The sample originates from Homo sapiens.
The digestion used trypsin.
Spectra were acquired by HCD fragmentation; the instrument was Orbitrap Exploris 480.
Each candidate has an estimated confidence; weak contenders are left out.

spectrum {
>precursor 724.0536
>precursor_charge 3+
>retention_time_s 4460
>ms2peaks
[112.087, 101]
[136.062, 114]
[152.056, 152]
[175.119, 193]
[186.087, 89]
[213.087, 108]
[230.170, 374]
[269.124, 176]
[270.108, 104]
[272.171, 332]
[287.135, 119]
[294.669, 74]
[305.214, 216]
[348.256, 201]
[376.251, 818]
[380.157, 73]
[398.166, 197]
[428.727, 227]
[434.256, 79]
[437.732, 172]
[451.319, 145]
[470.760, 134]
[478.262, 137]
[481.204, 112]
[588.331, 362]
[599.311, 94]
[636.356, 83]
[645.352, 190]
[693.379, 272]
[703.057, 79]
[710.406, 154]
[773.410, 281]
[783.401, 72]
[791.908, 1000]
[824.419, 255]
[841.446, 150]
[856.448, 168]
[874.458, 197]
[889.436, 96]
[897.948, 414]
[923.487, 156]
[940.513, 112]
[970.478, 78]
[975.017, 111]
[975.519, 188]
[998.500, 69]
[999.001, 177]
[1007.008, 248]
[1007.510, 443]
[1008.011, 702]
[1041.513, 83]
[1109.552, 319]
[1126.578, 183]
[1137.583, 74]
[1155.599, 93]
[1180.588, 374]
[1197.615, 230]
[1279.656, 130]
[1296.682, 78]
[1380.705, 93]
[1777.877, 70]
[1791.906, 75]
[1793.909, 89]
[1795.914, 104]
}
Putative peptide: [+304.2071]-APDGQTVAGEVMGPQRPR (prob. 99%)
PTMs: a TMTpro tag on the N-terminus
Formula: C85[13C]7H153N27[15N]2O29S
Theoretical neutral mass: 2169.1285 Da
Precursor error: +4.8 ppm
Share of listed intensity explained: 66%
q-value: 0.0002
Taxon: Homo sapiens
Fragment ions: 175.119 = y1; 272.171 = y2; 710.406 = y6; 841.446 = y7; 940.513 = y8; 470.760 = y8++; 1126.578 = y10; 1197.615 = y11; 599.311 = y11++; 1296.682 = y12; 791.908 = y15++; 897.948 = y17++; 376.251 = b1; 588.331 = b3; 645.352 = b4; 773.410 = b5; 874.458 = b6; 636.356 = y5-NH3; 693.379 = y6-NH3; 824.419 = y7-NH3; 923.487 = y8-NH3; 1109.552 = y10-NH3; 1180.588 = y11-NH3; 1279.656 = y12-NH3; 1380.705 = y13-NH3; 783.401 = y15-NH3++; 1777.877 = y17-NH3; 889.436 = y17-NH3++; 856.448 = b6-H2O; 348.256 = a1; 186.087 = int(GQ); 213.087 = int(PD); 269.124 = int(GQT-H2O); 270.108 = int(PDG); 287.135 = int(GQT); 398.166 = int(PDGQ); 112.087 = R-NH3 immonium; 305.214 = intact tag